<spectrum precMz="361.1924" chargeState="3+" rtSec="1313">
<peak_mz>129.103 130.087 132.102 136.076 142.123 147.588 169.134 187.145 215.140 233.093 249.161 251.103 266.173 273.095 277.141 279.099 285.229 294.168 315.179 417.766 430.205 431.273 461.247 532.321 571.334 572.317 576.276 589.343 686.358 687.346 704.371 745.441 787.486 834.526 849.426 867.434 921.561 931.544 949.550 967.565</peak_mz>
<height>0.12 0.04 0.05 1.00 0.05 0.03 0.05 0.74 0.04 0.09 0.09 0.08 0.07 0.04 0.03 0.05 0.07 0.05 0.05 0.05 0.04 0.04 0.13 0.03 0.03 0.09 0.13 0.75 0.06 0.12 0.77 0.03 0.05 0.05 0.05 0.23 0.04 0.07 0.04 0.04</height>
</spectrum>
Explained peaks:
431.273 → y3 +RQK
532.321 → y4 +T
589.343 → y5 +G
704.371 → y6 +D
867.434 → y7 +Y
215.140 → b2 +TL
129.103 → y1-H2O
130.087 → y1-NH3
571.334 → y5-H2O
572.317 → y5-NH3
686.358 → y6-H2O
687.346 → y6-NH3
849.426 → y7-H2O
187.145 → a2
251.103 → int YD-CO
279.099 → int YD
315.179 → int GTR
430.205 → int DGTR
136.076 → immonium Y
Best match: TLYDGTRQK (0.99)
Intensity explained: 78%; Measured neutral mass: 1080.555 Da

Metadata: The biological material was derived from Homo sapiens. Conditions of this sample: material: lung tumor tissue; clinical group: non-small cell lung carcinoma; extract: MHC class I immunoprecipitation (W6/32), eluted peptides. The peptides under study were measured in the absence of a protease digestion step. Spectrometer: orbitrap.